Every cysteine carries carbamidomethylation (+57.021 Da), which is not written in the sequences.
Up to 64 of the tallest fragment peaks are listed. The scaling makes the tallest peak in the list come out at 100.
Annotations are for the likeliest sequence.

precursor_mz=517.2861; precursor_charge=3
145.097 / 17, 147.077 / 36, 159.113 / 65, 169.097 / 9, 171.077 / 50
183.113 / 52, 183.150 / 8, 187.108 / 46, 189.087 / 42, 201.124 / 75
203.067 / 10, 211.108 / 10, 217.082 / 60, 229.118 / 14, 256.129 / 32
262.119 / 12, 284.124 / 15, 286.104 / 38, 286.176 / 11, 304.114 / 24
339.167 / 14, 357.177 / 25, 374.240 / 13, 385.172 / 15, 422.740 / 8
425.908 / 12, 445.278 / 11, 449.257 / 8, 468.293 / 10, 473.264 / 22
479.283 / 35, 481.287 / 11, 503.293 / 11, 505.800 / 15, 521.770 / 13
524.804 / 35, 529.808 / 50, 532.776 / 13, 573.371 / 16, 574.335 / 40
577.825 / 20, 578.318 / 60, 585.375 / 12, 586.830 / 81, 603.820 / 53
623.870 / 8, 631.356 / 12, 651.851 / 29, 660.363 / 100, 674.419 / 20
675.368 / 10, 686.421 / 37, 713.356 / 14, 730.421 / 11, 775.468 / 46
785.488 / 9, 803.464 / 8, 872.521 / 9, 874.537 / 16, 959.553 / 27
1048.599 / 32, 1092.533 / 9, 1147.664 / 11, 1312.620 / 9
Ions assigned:
ion	m/z
a2	189.087
b2	217.082
b3-H2O	286.104
int SVV	286.176
b3	304.114
y4	374.240
b4-H2O	385.172
y5	445.278
y10++	481.287
y11++	524.804
y6	573.371
y12++	574.335
y13++	623.870
y7	674.419
y8	775.468
y9	874.537
y11	1048.599
y12	1147.664
Proposed peptide: TDSVVSSVTTKAKGVA
Match probability: 0.99
Not ruled out: none in contention
Modifications: none
Share of listed intensity explained: 27%
Bonds covered: 11 of 15
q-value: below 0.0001
Neutral mass: 1548.836 Da
Order taken from the database: T1-D2, K13-A16

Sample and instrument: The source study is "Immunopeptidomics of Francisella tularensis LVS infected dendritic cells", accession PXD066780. The samples were not digested with a protease. The peptides were measured on Q Exactive.